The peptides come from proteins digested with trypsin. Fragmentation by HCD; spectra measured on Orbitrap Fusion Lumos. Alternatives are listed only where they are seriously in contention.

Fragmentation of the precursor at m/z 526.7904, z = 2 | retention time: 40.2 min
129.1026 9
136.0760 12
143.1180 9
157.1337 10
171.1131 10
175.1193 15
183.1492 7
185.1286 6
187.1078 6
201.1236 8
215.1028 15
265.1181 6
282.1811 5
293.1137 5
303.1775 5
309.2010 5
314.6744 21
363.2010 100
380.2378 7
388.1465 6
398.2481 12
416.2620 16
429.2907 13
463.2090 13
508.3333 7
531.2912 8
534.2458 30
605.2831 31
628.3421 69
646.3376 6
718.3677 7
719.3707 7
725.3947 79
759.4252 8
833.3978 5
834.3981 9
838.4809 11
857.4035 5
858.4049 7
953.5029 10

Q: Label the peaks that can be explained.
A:
143.1180 → internal-AV-28
171.1131 → internal-AV
175.1193 → y1
187.1078 → a2
215.1028 → b2
314.6744 → y6^2+
363.2010 → y7^2+
398.2481 → y4-18
416.2620 → y4
531.2912 → y5
628.3421 → y6
725.3947 → y7
838.4809 → y8
953.5029 → y9

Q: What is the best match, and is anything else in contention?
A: VDLPPDAVAR (prob. 99%)

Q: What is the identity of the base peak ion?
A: The ion y7^2+ accounts for m/z 363.2010: the last 7 residues (PPDAVAR), charge 2+.

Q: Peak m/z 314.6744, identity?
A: The peak at m/z 314.6744 is assigned to y6^2+, which represents the last 6 residues (PDAVAR), charge 2+.

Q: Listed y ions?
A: y1, y4, y5, y6, y7, y8 and y9.